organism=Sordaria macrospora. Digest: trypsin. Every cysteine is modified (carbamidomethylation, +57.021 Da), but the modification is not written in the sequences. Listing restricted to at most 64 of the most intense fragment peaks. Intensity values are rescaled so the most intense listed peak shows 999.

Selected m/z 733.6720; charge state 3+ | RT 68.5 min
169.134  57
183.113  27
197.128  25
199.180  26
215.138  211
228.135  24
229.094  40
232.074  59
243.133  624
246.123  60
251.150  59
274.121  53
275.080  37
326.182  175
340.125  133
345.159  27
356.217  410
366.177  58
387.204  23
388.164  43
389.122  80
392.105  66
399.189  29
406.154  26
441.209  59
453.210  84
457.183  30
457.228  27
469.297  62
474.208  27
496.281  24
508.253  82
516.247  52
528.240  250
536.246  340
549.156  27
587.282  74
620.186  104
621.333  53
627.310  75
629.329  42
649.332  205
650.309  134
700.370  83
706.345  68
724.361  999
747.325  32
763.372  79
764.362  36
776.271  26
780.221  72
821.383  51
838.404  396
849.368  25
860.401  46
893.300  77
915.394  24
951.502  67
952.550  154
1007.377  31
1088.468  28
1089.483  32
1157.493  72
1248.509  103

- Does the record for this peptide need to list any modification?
  No modification to report.

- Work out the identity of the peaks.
  - 326.182: y3 +HIG
- 441.209: y4 +D
- 528.240: y5 +S
- 627.310: y6 +V
- 724.361: y7 +P
- 838.404: y8 +N
- 243.133: b2 +IE
- 356.217: b3 +L
- 469.297: b4 +L
- 629.329: b5 +C
- 700.370: b6 +A
- 860.401: b7 +C
- 1248.509: b11
- 706.345: y7-H2O
- 821.383: y8-NH3
- 215.138: a2
- 169.134: PV-CO internal
- 197.128: PV internal
- 228.135: LN internal
- 229.094: GGN internal
- 232.074: CA internal
- 251.150: HI internal
- 274.121: LC internal
- 275.080: NC internal
- 340.125: SDH internal
- 345.159: LCA internal
- 366.177: DHI internal
- 387.204: LLC internal
- 388.164: NCL internal
- 389.122: CGGN internal
- 392.105: CAC internal
- 399.189: PVSD internal
- 453.210: SDHI internal
- 516.247: ELLC internal
- 536.246: PVSDH internal
- 649.332: PVSDHI internal

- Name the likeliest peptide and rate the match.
  IELLCACGGNCLNPVSDHIG
Chance of being right: 99%
Could also be: nothing close

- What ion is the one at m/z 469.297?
  The peak at m/z 469.297 is the ion b4, which here means the first 4 residues (IELL), charge 1+.

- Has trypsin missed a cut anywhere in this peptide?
  No site was missed.